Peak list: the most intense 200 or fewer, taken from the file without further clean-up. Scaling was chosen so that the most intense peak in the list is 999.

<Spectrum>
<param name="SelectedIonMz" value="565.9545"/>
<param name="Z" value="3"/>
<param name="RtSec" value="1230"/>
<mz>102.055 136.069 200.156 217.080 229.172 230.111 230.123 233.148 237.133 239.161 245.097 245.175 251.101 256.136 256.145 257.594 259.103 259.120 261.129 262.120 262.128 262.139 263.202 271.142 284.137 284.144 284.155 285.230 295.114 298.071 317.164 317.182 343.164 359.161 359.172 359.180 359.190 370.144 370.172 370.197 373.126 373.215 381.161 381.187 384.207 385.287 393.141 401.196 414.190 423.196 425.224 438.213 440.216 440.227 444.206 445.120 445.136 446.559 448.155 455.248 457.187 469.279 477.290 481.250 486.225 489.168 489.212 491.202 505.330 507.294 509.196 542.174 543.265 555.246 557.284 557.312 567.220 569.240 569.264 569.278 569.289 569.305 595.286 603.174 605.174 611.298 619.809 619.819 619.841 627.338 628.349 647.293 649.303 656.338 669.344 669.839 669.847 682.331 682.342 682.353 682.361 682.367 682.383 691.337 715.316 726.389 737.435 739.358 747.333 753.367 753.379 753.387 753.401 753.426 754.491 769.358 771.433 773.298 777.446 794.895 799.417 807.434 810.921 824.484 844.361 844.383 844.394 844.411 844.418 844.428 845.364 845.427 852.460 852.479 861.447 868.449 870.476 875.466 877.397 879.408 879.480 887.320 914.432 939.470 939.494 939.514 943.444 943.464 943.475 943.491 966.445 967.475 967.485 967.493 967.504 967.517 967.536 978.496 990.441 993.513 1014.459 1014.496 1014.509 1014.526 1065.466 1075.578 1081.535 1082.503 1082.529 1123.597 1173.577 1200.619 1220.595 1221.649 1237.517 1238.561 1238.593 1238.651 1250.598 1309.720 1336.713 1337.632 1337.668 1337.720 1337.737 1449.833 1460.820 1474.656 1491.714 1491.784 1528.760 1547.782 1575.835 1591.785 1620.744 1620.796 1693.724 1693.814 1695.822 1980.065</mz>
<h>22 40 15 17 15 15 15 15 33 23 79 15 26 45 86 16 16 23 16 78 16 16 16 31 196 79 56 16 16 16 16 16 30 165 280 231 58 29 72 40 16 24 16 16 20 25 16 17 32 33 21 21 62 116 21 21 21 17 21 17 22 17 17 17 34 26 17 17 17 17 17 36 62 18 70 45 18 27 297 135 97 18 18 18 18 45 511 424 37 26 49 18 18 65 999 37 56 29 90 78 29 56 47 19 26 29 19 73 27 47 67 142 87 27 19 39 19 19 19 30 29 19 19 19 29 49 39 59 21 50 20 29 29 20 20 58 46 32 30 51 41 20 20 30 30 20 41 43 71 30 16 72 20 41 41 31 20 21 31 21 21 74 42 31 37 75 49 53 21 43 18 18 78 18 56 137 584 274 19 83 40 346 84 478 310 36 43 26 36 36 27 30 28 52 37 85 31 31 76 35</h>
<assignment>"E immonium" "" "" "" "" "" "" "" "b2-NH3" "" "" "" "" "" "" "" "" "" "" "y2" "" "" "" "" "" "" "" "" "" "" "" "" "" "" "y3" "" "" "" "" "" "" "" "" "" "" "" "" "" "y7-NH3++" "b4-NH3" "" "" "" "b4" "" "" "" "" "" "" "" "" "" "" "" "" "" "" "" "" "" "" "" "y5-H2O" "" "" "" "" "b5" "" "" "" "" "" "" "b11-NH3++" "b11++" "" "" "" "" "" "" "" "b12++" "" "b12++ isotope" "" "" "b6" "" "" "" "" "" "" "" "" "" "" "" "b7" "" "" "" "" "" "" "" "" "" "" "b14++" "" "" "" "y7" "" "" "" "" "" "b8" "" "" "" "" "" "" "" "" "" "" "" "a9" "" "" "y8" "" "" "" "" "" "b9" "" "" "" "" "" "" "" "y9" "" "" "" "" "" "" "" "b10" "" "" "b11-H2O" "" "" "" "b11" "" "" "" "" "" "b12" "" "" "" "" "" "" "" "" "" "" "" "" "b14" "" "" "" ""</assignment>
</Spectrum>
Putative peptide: RPADEIAVDRDVPWG
Estimated confidence: high
Modified residues: none
Precursor mass error: +2.4 ppm
Explained intensity: 33%
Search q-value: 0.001
Organism: Homo sapiens
Neutral mass: 1694.842 Da
Order taken from the database: R1-D4

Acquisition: The sample is from Homo sapiens. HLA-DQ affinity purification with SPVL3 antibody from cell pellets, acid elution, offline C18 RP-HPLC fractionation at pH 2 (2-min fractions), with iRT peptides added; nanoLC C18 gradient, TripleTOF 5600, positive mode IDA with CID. Experimental condition: run type: fraction series; strain: IHW09023; material: HLA-homozygous B lymphoblastoid cells; medium: RPMI with 15% fetal bovine serum and sodium pyruvate; extract: HLA-DQ-bound peptides (SPVL3 antibody affinity eluate); fraction: RP-HPLC fraction 21. The peptides were analyzed without enzymatic digestion. The measurements were made on TripleTOF 5600.